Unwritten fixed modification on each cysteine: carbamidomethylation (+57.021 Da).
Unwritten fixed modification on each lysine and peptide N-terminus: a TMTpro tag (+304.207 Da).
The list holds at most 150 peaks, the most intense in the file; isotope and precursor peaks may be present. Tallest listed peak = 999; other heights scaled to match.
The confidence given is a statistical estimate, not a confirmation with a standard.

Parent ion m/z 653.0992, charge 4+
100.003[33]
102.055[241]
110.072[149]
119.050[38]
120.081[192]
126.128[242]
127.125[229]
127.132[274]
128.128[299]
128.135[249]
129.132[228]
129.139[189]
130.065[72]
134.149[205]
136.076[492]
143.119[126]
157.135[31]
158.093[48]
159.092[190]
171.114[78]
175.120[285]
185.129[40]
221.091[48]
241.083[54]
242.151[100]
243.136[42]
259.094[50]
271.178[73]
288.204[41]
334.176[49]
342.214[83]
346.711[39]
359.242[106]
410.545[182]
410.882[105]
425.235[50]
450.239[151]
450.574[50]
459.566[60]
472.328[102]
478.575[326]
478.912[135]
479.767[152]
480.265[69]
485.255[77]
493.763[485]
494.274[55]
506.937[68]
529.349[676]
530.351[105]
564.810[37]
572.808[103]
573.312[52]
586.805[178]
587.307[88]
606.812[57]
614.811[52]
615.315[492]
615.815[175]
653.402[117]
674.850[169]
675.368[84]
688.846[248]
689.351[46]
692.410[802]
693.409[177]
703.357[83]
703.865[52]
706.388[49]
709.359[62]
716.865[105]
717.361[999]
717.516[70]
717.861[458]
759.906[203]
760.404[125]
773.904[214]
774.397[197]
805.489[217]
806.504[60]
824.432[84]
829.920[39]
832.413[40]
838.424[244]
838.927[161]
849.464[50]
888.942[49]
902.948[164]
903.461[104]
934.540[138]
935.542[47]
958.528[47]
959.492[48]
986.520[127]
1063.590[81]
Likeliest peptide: RMEQHWGFGLEELYGLALR (almost certain, 99%)
Molecular formula: C113[13C]7H182N30[15N]2O31S; Precursor error: +5.0 ppm; Share of listed intensity explained: 82%; Backbone bonds with an ion: 15 of 18; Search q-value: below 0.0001; Protein: Golgi resident protein GCP60 (Acbd3, Q8BMP6); Protein positions: 71-89; Precursor neutral mass: 2608.368 Da; Residues the ladder does not order: R1-Q4
Annotation: b(9) 2+ (717.36) | y(6) (692.41) | y(5) (529.35) | b(7) 2+ (615.32) | imm Y (136.08) | b(5) 2+ (493.76) | b(9) 2+ iso1 (717.86) | b(9) 3+ (478.58) | tag reporter (128.13) | y(1) (175.12) | tag reporter (127.13) | tag reporter (128.14) | b(8) 2+ (688.85) | b(11) 2+ (838.42) | tag reporter (126.13) | imm E (102.06) | tag reporter (127.13) | tag reporter (129.13) | y(7) (805.49) | b(10) 2+ (773.90) | tag reporter (134.15) | imm F (120.08) | imm W (159.09) | tag reporter (129.14) | b(7) 3+ (410.55) | b(6) 2+ (586.81) | y(6) iso1 (693.41) | b(7) 2+ iso1 (615.82) | b(12) 2+ (902.95) | b(11) 2+ iso1 (838.93) | imm H (110.07) | y(8) (934.54) | b(9) 3+ iso1 (478.91) | b(5) (986.52) | GL-CO internal (143.12) | y(3) (359.24) | b(7) 3+ iso1 (410.88) | y(5) iso1 (530.35) | y(4) (472.33) | GLA internal (242.15) | b(6) 2+ iso1 (587.31) | y(3)-NH3 (342.21) | y(9) (1063.59) | GL internal (171.11) | b(5)-NH3 2+ (485.26) | y(2)-NH3 (271.18) | b(8) 3+ (459.57) | EE-H2O internal (241.08) | EE internal (259.09) | b(4) 2+ (425.24) | b(4) (849.46) | LYG internal (334.18) | b(13) 2+ (959.49) | YG internal (221.09) | y(1)-NH3 (158.09) | a(5) (958.53) | y(8) iso1 (935.54) | b(8) 2+ iso1 (689.35) | LE internal (243.14) | y(2) (288.20) | LA internal (185.13) | y(6) 2+ (346.71) | b(11)-NH3 2+ (829.92) | LA-CO internal (157.14)

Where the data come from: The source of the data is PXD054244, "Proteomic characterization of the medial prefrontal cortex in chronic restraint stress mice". Species sampled: Mus musculus. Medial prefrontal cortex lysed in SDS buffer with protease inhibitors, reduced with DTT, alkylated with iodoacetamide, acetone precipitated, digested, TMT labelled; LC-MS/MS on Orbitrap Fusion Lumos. The proteins were cleaved with trypsin. The measurements were made on Orbitrap Fusion Lumos.